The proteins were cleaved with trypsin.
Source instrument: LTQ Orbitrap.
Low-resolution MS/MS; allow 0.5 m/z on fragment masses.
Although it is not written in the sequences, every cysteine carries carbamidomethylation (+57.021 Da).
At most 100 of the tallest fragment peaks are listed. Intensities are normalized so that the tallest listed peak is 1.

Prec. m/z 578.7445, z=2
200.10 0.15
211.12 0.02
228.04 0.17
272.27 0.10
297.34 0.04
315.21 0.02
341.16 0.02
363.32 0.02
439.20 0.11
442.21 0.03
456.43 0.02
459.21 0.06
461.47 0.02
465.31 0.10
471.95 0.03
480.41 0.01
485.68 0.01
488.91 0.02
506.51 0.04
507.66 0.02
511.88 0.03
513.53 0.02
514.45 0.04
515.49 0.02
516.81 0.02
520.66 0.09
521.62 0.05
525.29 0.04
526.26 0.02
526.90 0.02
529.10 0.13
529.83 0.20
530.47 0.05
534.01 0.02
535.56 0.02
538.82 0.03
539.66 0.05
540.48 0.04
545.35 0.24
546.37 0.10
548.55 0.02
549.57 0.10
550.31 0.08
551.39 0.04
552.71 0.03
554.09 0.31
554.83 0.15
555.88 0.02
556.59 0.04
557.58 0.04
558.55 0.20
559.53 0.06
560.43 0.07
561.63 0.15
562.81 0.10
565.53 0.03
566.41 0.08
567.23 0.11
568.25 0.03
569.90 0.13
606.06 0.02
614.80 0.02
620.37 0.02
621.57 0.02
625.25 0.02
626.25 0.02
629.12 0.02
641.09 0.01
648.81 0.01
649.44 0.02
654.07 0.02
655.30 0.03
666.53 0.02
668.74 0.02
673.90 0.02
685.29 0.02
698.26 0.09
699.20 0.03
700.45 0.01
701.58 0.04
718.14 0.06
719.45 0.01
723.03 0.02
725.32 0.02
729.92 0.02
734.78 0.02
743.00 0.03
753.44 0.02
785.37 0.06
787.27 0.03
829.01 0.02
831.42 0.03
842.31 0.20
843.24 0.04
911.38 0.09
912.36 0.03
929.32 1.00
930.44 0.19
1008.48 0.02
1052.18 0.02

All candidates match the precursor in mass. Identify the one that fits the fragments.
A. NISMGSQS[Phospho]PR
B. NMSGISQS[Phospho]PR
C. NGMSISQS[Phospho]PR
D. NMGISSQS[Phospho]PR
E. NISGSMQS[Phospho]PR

Answer E: NISGSMQS[Phospho]PR. Matched b and y ions by option: 11 for A, 8 for B, 6 for C, 8 for D and 13 for E.

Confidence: 99%
Ions assigned:
  272.27 y2
  439.20 y3
  567.23 y4
  698.26 y5
  785.37 y6
  842.31 y7
  929.32 y8
  465.31 y8 2+
  228.04 b2
  315.21 b3
  459.21 b5
  341.16 y3-H3PO4
  831.42 y8-H3PO4
  911.38 y8-H2O
  211.12 b2-NH3
  442.21 b5-NH3
  787.27 b8-H3PO4
  200.10 a2
  529.83 precursor-H3PO4 2+
  569.90 precursor-H2O 2+
  568.25 y4 M+1
  699.20 y5 M+1
  843.24 y7 M+1
  930.44 y8 M+1